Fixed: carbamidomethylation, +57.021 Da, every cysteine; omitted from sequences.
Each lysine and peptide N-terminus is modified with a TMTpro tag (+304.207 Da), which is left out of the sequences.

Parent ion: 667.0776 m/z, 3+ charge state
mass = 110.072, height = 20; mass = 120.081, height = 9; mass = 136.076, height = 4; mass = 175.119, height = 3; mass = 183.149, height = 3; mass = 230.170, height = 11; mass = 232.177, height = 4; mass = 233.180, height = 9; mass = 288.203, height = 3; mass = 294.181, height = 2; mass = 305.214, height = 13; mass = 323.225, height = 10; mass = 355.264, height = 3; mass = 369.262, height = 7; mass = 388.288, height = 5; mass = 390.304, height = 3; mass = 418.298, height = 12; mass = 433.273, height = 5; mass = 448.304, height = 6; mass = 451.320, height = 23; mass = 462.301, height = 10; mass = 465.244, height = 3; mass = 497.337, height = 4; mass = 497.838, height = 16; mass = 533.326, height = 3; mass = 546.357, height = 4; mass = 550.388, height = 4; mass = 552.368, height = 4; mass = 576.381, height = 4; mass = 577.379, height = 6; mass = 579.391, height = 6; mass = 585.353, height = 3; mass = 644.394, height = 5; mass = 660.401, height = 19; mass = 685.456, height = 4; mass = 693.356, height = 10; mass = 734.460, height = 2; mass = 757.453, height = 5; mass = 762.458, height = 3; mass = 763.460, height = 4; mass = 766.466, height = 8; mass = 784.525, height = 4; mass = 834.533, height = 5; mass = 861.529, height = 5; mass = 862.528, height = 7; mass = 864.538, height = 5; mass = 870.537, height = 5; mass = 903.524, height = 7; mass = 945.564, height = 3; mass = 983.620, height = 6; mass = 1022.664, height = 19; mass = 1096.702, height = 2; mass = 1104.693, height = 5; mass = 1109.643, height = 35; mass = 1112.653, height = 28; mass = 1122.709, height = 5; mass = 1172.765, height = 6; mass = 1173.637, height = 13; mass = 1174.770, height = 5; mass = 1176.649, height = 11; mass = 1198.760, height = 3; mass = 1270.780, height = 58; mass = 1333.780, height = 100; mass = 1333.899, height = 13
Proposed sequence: QINPLLIHVDTK (high, 99%)
Explained intensity: 20%
Cleavages seen: 10 of 11
Source protein: Prolyl endopeptidase (PREP, A0A9F2NVU7)
Species: Python bivittatus
Measured neutral mass: 1998.211 Da
Order not fixed by the main ion series: V9-D10
Matched peaks:
immonium H	110.072
cleaved tag	305.214
b1	433.273
y1	451.320
int(IHVD)	465.244
b2	546.357
y2	552.368
b3	660.401
b4	757.453
y4	766.466
b5	870.537
y5	903.524
b6	983.620
b7	1096.702

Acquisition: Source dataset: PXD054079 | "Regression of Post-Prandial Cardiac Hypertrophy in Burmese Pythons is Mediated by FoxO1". The specimen is from Python bivittatus. Recorded for this sample: material: heart ventricle tissue; mixed: pooled feeding timepoints (TMT multiplex). Enzymatic digestion was performed using trypsin. Instrument used: Q Exactive HF-X. Peaks come from MaxQuant's processed lists, in which most multiply charged fragments are given as 1+.